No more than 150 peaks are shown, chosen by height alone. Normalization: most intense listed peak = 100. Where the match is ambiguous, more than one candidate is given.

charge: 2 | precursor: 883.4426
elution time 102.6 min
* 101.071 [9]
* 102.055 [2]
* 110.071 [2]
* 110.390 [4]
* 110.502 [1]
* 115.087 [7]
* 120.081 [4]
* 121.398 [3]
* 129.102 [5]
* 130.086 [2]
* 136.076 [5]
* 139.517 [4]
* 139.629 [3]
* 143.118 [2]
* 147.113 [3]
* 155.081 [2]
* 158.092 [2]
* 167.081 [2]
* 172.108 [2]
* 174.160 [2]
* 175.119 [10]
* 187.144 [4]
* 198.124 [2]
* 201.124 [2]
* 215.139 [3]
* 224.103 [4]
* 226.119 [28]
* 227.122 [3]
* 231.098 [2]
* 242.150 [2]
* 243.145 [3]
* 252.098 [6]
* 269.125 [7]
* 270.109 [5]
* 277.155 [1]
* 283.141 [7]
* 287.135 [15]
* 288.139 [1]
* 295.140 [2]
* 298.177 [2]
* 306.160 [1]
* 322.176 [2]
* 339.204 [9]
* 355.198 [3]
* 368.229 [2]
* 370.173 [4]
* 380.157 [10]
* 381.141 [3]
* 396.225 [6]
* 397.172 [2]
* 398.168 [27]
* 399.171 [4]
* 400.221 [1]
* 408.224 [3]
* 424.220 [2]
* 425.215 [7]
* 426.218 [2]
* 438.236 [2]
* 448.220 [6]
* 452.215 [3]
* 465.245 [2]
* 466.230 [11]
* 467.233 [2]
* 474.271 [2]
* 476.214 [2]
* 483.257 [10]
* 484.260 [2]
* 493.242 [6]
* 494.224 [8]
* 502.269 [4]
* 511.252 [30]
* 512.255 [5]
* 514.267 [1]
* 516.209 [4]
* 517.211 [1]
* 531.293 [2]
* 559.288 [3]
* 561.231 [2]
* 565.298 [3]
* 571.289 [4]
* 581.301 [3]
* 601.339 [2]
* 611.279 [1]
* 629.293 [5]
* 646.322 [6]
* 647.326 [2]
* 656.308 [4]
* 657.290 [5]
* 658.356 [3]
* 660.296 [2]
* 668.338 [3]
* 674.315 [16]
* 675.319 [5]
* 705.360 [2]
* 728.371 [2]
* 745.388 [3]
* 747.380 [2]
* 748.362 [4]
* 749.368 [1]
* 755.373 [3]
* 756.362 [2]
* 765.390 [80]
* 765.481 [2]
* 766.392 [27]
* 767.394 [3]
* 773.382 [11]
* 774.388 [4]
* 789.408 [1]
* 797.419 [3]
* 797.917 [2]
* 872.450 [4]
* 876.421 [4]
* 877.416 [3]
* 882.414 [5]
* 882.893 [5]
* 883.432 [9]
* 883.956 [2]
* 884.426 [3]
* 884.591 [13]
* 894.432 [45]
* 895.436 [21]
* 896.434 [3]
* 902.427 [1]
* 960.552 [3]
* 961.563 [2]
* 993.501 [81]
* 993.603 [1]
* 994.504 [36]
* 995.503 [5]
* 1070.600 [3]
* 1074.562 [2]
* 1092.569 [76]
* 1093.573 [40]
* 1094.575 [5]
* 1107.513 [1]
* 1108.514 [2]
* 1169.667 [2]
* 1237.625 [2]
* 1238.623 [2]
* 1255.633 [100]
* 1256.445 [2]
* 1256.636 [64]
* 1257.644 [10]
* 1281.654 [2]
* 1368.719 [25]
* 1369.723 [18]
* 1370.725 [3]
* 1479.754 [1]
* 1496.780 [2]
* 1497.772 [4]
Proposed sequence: DGPQLYVVEPSGVSYR
How sure: 99%
Runners-up: none
Mods: none
Elemental formula: C79H120N20O26
Precursor mass error: +1.3 ppm
Bonds covered: 12 of 15
Observed mass: 1764.871 Da
Residues whose order the peaks leave open: D1-G2, G12-V13, S14-Y15
Peak annotations: 101.071 imm(Q), 102.055 imm(E), 136.076 imm(Y), 155.081 internal GP, 158.092 y1-NH3, 175.119 y1, 198.124 internal PQ-CO, 226.119 internal PQ, 227.122 internal PQ 13C, 242.150 internal QL, 252.098 b3-H2O, 270.109 b3, 277.155 internal LY, 283.141 internal GPQ, 339.204 internal PQL, 370.173 a4, 380.157 b4-H2O, 381.141 b4-NH3, 396.225 internal GPQL, 398.168 b4, 399.171 b4 13C, 425.215 y3, 426.218 y3 13C, 483.257 a5, 484.260 a5 13C, 493.242 b5-H2O, 494.224 b5-NH3, 502.269 internal PQLY, 511.252 b5, 512.255 b5 13C, 581.301 y5, 601.339 internal PQLYV, 646.322 a6, 647.326 a6 13C, 656.308 b6-H2O, 657.290 b6-NH3, 668.338 y6, 674.315 b6, 675.319 b6 13C, 745.388 a7, 747.380 y7-H2O, 748.362 y7-NH3, 749.368 y7-NH3 13C, 755.373 b7-H2O, 756.362 b7-NH3, 765.390 y7, 766.392 y7 13C, 767.394 y7 13C2, 773.382 b7, 774.388 b7 13C, 797.419 y14++, 797.917 y14++ 13C, 872.450 b8, 876.421 y8-H2O, 894.432 y8, 895.436 y8 13C, 896.434 y8 13C2, 993.501 y9, 994.504 y9 13C, 995.503 y9 13C2, 1074.562 y10-H2O, 1092.569 y10, 1093.573 y10 13C, 1094.575 y10 13C2, 1237.625 y11-H2O, 1238.623 y11-H2O 13C, 1255.633 y11, 1256.636 y11 13C, 1257.644 y11 13C2, 1368.719 y12, 1369.723 y12 13C, 1370.725 y12 13C2, 1479.754 y13-NH3, 1496.780 y13, 1497.772 y13 13C

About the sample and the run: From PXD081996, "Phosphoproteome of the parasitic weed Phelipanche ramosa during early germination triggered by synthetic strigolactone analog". Sample conditions: organism: Phelipanche ramosa; material: seeds. Protein cleavage by trypsin. Data were collected with HCD fragmentation on Orbitrap Exploris 240.